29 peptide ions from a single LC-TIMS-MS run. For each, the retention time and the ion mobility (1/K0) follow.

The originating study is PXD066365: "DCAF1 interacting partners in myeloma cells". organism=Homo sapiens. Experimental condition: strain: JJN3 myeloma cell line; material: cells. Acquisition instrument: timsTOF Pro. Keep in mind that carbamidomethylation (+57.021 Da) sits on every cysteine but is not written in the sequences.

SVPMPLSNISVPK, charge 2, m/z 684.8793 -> 1/K0 0.976, RT 85.4 min
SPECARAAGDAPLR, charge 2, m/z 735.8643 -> 1/K0 1.062, RT 98.7 min
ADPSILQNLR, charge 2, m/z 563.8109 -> 1/K0 0.872, RT 69.9 min
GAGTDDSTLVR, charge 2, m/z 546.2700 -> 1/K0 0.850, RT 36.4 min
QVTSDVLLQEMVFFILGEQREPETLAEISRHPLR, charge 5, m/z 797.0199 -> 1/K0 0.997, RT 115.2 min
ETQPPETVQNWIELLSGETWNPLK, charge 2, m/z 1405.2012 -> 1/K0 1.371, RT 118.1 min
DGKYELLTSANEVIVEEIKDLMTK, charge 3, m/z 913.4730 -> 1/K0 1.110, RT 115.3 min
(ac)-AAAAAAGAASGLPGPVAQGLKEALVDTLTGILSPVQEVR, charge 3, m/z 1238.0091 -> 1/K0 1.383, RT 119.0 min
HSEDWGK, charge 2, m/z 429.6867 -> 1/K0 0.768, RT 14.4 min
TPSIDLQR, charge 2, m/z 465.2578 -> 1/K0 0.786, RT 47.3 min
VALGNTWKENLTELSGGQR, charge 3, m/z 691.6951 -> 1/K0 0.859, RT 81.8 min
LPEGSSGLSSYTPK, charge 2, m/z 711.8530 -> 1/K0 0.981, RT 58.4 min
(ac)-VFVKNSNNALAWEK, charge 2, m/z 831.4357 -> 1/K0 1.070, RT 87.7 min
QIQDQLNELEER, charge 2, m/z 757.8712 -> 1/K0 0.995, RT 68.9 min
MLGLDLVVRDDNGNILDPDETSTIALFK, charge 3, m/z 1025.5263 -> 1/K0 1.041, RT 110.8 min
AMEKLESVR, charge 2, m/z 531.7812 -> 1/K0 0.864, RT 36.1 min
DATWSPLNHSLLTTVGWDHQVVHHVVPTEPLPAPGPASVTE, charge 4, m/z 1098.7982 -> 1/K0 1.146, RT 101.8 min
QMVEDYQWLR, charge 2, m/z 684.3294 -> 1/K0 0.982, RT 79.7 min
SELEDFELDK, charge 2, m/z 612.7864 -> 1/K0 0.889, RT 72.4 min
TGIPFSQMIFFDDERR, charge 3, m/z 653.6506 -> 1/K0 0.878, RT 100.2 min
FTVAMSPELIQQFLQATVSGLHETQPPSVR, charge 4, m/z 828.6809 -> 1/K0 1.037, RT 116.6 min
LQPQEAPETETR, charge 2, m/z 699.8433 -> 1/K0 0.925, RT 38.0 min
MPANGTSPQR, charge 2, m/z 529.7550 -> 1/K0 0.841, RT 41.9 min
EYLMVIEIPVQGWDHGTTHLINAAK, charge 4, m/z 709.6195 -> 1/K0 0.953, RT 101.4 min
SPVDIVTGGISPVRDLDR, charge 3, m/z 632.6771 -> 1/K0 0.841, RT 88.5 min
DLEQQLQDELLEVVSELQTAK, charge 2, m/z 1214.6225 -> 1/K0 1.290, RT 119.0 min
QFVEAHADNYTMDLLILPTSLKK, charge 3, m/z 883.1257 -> 1/K0 1.105, RT 97.1 min
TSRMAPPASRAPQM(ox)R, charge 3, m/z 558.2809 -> 1/K0 0.838, RT 38.3 min
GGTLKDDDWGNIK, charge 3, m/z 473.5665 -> 1/K0 0.772, RT 52.4 min